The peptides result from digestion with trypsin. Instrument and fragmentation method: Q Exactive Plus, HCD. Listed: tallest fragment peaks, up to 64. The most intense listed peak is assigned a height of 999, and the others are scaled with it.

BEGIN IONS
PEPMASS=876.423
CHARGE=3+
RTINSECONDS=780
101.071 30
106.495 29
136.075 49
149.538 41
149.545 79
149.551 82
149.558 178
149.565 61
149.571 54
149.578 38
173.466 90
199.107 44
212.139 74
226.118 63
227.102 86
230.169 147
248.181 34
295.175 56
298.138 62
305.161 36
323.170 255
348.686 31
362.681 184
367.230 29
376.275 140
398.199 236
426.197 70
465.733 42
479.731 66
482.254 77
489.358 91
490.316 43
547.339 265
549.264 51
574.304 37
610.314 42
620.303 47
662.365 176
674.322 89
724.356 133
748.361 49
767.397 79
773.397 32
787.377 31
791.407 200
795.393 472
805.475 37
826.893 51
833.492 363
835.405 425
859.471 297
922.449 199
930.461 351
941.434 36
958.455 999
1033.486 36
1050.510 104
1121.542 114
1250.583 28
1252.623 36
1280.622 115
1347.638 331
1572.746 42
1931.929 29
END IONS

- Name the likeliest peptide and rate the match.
  [TMT6plex]-HDQNAYPPQPEAQMEDGNK[TMT6plex]
Match confidence: firm

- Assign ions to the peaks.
  - Imm-Q, 101.07
- Imm-Y, 136.08
- PE-28 internal, 199.11
- PQ internal, 226.12
- PE internal, 227.10
- tag ion, 230.17
- PEA internal, 298.14
- y4-17^2, 323.17
- b4^2, 362.68
- b1, 367.23
- y1, 376.28
- b5^2, 398.20
- QPEA internal, 426.20
- b6^2, 479.73
- b2, 482.25
- y2, 490.32
- y3, 547.34
- PPQPE internal, 549.26
- b3, 610.31
- PPQPEA internal, 620.30
- y4, 662.37
- y10^2, 674.32
- b4, 724.36
- a5, 767.40
- y5-18, 773.40
- y5, 791.41
- b5, 795.39
- y13-17^2, 826.89
- y13^2, 835.41
- y6, 922.45
- a6, 930.46
- b6-17, 941.43
- b6, 958.46
- y7-17, 1033.49
- y7, 1050.51
- y8, 1121.54
- y9, 1250.58
- a9, 1252.62
- b9, 1280.62
- y10, 1347.64
- y12, 1572.75